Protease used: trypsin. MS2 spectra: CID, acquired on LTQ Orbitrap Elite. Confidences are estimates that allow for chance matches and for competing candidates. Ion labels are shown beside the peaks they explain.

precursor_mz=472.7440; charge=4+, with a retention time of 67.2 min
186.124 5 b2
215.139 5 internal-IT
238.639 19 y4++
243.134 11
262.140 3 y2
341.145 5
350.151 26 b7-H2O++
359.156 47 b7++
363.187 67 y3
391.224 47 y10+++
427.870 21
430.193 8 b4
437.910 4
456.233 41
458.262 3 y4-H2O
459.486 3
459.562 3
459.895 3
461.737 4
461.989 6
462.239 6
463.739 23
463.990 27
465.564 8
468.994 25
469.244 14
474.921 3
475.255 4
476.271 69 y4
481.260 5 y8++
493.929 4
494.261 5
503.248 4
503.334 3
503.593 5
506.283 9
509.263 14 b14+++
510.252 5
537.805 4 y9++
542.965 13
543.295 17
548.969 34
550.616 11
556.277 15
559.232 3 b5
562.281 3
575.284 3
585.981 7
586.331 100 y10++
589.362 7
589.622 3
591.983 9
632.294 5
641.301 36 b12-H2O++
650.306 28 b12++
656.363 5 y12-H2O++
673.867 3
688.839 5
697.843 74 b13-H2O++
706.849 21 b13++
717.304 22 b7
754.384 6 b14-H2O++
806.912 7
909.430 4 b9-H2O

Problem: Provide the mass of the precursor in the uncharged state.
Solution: 1886.947 Da; that is (m/z − 1.00728) times 4.

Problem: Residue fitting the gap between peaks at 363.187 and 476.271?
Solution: The two peaks differ by 113.084; this matches leucine or isoleucine (L/I), residue mass 113.084.

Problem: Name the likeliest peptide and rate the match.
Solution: GKEDEGTPIKEDIITDK (99%)